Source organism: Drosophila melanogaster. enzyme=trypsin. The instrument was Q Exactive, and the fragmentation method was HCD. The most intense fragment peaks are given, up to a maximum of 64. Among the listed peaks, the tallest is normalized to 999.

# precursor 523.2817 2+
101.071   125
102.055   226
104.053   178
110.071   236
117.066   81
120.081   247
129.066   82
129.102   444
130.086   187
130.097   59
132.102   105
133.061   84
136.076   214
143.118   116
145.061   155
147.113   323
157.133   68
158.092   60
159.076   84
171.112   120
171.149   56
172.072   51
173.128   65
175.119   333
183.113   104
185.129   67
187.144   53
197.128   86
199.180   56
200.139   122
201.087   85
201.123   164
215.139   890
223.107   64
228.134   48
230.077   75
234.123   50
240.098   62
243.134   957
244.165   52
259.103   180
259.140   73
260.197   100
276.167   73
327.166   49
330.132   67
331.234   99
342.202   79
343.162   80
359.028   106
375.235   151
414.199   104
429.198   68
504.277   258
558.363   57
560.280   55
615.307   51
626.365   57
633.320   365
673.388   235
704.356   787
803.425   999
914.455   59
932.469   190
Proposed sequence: LEVAEEVTR [99%]
Mods: none; Monoisotopic mass: 1044.5451 Da; Mass error: +3.5 ppm; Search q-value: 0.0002; Cleavage: one end was not made by the enzyme
Assignments: 803.425 y7, 243.134 b2, 215.139 a2, 704.356 y6, 633.320 y5, 175.119 y1, 504.277 y4, 102.055 imm E, 932.469 y8, 201.123 int. VT, 375.235 y3, 171.112 int. VA, 143.118 int. VA-CO, 183.113 int. VT-H2O, 201.087 int. AE, 342.202 b3, 259.140 y2-NH3, 276.167 y2, 429.198 int. EVAE, 330.132 int. AEE, 173.128 int. VT-CO, 158.092 y1-NH3, 914.455 y8-H2O, 615.307 y5-H2O